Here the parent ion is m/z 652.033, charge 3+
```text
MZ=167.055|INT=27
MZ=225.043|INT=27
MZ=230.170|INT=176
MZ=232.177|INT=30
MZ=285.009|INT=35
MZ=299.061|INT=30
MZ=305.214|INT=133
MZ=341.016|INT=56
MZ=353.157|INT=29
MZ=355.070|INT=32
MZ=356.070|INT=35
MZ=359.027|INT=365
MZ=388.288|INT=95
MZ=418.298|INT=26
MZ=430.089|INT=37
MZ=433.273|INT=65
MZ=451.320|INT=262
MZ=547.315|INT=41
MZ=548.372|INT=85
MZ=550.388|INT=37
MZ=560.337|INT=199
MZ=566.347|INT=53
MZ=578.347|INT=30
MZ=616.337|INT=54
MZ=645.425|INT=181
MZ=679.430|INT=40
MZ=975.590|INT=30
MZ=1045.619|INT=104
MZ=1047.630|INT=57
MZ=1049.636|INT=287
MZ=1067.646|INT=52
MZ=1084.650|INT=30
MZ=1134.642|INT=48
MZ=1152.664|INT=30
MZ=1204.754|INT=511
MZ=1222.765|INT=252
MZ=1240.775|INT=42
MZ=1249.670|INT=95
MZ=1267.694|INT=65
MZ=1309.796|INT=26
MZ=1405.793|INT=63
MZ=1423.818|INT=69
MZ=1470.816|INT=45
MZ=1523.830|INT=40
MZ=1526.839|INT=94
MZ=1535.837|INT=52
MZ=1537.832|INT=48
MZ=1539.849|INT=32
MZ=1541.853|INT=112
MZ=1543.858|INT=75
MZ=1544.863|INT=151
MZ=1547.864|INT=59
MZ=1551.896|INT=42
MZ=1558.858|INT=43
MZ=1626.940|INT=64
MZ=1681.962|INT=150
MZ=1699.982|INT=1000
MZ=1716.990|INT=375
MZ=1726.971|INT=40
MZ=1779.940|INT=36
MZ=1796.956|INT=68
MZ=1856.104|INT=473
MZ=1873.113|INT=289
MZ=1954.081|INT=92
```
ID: (+304.21)-QNS(+79.97)EK(+304.21)LDK(+304.21)
Estimated probability: 0.90
Calculated monoisotopic mass: 1953.0754 Da | Backbone bonds with an ion: 6 of 7 | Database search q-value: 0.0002 | Precursor neutral mass: 1953.077 Da | Order not shown by the fragments: E4-K5
Marked peaks: 305.21 -> intact tag; 433.27 -> b1; 451.32 -> y1; 547.32 -> b2; 566.35 -> y2; 616.34 -> b3-H3PO4; 679.43 -> y3; 1222.77 -> y5-H2O; 1240.78 -> y5; 1309.80 -> y6-H3PO4; 1405.79 -> b7-H3PO4; 1954.08 -> precursor

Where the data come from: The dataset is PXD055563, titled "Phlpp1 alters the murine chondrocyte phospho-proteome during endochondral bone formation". The biological source of the sample is Mus musculus. Peptides were produced with trypsin as the protease. Tandem mass spectra were obtained on Orbitrap Fusion Lumos.